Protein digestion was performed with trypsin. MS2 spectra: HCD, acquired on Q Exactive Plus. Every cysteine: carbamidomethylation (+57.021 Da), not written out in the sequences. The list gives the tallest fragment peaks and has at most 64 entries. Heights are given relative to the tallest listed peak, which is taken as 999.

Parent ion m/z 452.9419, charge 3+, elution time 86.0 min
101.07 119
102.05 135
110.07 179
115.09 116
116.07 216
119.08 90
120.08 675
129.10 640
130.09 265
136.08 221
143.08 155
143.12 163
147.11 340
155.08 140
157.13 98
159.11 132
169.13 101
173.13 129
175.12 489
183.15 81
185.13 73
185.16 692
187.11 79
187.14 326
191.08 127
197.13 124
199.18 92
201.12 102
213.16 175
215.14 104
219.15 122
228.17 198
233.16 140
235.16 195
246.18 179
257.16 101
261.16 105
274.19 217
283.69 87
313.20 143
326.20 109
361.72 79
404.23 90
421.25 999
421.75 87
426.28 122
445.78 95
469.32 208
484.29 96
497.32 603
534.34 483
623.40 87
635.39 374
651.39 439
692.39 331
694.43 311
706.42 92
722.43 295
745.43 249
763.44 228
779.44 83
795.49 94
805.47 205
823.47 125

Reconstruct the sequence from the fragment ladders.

Converting the precursor at m/z 452.9419 (3+) to neutral mass gives 1355.804 Da.

y series read C-terminus first; origin at water plus a proton (19.018):
y1 175.12: +156.10 = R
y2 274.19: +99.07 = V
y3 421.25: +147.06 = F
y4 534.34: +113.09 = L/I
y5 635.39: +101.05 = T
y6 706.42: +71.03 = A
y7 763.44: +57.02 = G
The last y ion falls 593.37 short of MH+, which corresponds to a gap, not read here

Stepping through the b ions from the N-terminus, beginning from a proton (1.007):
b ion 313.20: +312.19 = maybe R + R
b ion 426.28: +113.08 = L/I
b ion 497.32: +71.04 = A
b ion 651.39: +154.07 = a gap consistent with G + P
b ion 722.43: +71.04 = A
b ion 823.47: +101.04 = T

b 497.32 plus y 763.44 differs from the neutral mass plus two protons by 97.06 = P

Putting the steps together: [gap 312.19]LAPGATLFVR. This is not a full sequence. Mass does not tell L from I, so L stands for either.

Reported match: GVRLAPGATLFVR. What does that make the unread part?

Gap 312.19 -> GVR (312.191)
Total: 1355.804 Da calculated, 1355.804 Da from the precursor.

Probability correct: 0.99
Identified fragments:
120.08 → imm. F
129.10 → a2
155.08 → internal-PG
157.13 → internal-LA-CO
175.12 → y1
185.13 → internal-LA
187.14 → internal-TL-CO
197.13 → internal-TL-H2O
215.14 → internal-TL
233.16 → internal-LF-CO
257.16 → y2-NH3
261.16 → internal-LF
274.19 → y2
313.20 → b3
326.20 → b7 2+
361.72 → b8 2+
404.23 → y3-NH3
421.25 → y3
421.75 → y8-H2O 2+
426.28 → b4
469.32 → a5
497.32 → b5
534.34 → y4
623.40 → a7
635.39 → y5
651.39 → b7
694.43 → a8
706.42 → y6
722.43 → b8
745.43 → y7-H2O
763.44 → y7
795.49 → a9
805.47 → b9-H2O
823.47 → b9